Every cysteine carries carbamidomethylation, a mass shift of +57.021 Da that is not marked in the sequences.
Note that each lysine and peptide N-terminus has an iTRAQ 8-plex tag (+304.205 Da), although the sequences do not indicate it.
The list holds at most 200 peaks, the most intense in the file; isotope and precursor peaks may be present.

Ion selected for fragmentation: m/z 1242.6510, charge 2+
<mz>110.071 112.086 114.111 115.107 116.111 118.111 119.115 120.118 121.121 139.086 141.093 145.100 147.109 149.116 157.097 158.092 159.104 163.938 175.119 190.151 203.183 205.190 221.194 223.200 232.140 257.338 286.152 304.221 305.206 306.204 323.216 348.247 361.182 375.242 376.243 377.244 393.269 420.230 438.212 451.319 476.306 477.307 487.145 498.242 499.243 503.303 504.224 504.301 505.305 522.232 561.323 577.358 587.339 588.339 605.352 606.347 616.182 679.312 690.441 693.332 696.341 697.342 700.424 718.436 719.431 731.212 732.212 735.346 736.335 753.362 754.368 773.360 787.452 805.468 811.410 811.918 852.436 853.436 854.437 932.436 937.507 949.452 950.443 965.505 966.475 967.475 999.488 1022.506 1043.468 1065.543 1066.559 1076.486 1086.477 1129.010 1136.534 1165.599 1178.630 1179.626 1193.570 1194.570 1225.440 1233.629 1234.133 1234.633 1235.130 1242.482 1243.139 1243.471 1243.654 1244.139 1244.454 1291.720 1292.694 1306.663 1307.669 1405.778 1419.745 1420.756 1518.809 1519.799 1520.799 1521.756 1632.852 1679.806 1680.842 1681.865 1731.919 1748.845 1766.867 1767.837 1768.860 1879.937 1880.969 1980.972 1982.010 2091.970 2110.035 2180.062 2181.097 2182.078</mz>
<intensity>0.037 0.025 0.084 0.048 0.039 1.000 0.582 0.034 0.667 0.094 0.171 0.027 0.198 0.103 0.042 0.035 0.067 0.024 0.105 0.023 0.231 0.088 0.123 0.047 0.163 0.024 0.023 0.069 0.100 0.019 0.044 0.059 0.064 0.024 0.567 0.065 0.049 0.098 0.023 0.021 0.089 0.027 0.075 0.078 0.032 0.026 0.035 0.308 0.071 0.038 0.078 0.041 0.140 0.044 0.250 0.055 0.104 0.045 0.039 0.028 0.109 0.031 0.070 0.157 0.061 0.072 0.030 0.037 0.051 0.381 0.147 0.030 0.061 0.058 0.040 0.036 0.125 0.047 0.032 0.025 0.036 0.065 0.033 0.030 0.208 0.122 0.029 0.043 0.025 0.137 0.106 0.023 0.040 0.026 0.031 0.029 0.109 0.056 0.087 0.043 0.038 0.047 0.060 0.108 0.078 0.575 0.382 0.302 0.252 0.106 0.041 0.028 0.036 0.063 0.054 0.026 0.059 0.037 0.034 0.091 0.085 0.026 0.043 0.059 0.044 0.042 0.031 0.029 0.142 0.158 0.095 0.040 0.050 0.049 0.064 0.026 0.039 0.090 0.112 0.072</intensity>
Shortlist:
1. AQTISCGGNLLVNVGPTHEGR (99%)
PTMs: only the fixed ones
Monoisotopic mass: 2483.2858 Da
Precursor error: +0.7 ppm
Intensity explained: 61%
Bond coverage: 19 of 20
Observed mass: 2483.287 Da
Residues whose order the peaks leave open: P16-T17
Matched peaks:
118.111: tag reporter
121.121: tag reporter
119.115: tag reporter
376.243: b1
753.362: y7
504.301: b2
605.352: b3
966.475: y9
232.140: y2
718.436: b4
754.368: y7 iso1
1766.867: y17
587.339: b3-H2O
1065.543: y10
852.436: y8
967.475: y9 iso1
696.341: y6
1178.630: y11
1234.633: precursor-H2O²⁺ iso2
175.119: y1
1519.799: y15
476.306: a2
1193.570: b9
1520.799: y15 iso1
114.111: tag reporter
1235.130: precursor-H2O²⁺ iso3
498.242: y4
505.305: b2 iso1
700.424: b4-H2O
377.244: b1 iso1
949.452: y9-NH3
361.182: y3
1306.663: b10
787.452: b5-H2O
1234.133: precursor-H2O²⁺ iso1
1679.806: y16
348.247: a1
1419.745: b11
805.468: b5
1179.626: y11 iso1
1307.669: b10 iso1
736.335: y7-NH3
1980.972: y19
115.107: tag reporter
1233.629: precursor-H2O²⁺
853.436: y8 iso1
679.312: y6-NH3
588.339: b3-H2O iso1
1632.852: b13
1022.506: b7
1194.570: b9 iso1
157.097: internal-VG
577.358: a3
1879.937: y18
690.441: a4
116.111: tag reporter
522.232: internal-PTHEG
735.346: y7-H2O
110.071: H immonium
1420.756: b11 iso1
937.507: a6
158.092: y1-NH3
1518.809: b12
120.118: tag reporter
854.437: y8 iso2
499.243: y4 iso1
1731.919: b14
697.342: y6 iso1
965.505: b6
1748.845: y17-H2O
1291.720: y12
477.307: a2 iso1
1405.778: y13
112.086: R-NH3 immonium

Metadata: The sample under study is from Penaeus vannamei. Protease: trypsin. Instrument for these spectra: Q Exactive HF.